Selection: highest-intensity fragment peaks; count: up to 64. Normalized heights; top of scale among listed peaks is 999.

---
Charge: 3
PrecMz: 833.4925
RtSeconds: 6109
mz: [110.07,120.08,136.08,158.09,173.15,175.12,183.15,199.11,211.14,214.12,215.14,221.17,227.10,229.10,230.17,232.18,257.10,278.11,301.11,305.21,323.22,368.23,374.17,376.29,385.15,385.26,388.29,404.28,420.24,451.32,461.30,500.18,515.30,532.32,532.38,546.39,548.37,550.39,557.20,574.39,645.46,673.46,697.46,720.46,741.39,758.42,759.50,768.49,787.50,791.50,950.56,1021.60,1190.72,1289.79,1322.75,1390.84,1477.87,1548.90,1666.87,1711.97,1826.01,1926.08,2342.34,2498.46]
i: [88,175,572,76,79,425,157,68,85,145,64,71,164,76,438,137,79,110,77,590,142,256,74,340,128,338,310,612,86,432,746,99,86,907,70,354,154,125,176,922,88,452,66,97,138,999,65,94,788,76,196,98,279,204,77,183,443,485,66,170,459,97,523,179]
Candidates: {"[TMTpro]-VGLVNYASTVK[TMTpro]PEFPLR": 0.99}
Mods: a TMTpro tag on the N-terminus and a TMTpro tag on K11
Elemental formula: C104[13C]14H190N24[15N]4O30
Calculated mass: 2497.4554 Da
Intensity explained: 77%
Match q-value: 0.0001
Taxon: Mus musculus
Stretches of unproven order: P12-E13, P15-L16
Annotated peaks: y1 +R at 175.12, y3 +PL at 385.26, y4 +F at 532.32, y6 +PE at 758.42, y7 +K[TMTpro] at 1190.72, y8 +V at 1289.79, y9 +T at 1390.84, y10 +S at 1477.87, y11 +A at 1548.90, y12 +Y at 1711.97, y13 +N at 1826.01, b1 +[TMTpro]-V at 404.28, b2 +G at 461.30, b3 +L at 574.39, b4 +V at 673.46, b5 +N at 787.50, b6 +Y at 950.56, b7 +A at 1021.60, y1-NH3 at 158.09, y3-NH3 at 368.23, y4-NH3 at 515.30, y6-NH3 at 741.39, a1 at 376.29, a3 at 546.39, a4 at 645.46, a5 at 759.50, prec at 2498.46, int. PL-CO at 183.15, int. PE-CO at 199.11, int. PL at 211.14, int. VN at 214.12, int. PE at 227.10, int. NY at 278.11, int. PEF at 374.17, int. VK[TMTpro] at 532.38, int. STVK[TMTpro] at 720.46, imm. F at 120.08, imm. Y at 136.08, tag ion at 305.21

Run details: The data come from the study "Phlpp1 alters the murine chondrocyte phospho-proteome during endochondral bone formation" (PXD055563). This one is from Mus musculus. Conditions of this sample: material: chondrocytes; extract: total protein (unenriched); fraction: 08. Proteins were proteolysed with trypsin. Measurements were performed with Orbitrap Fusion Lumos as the instrument.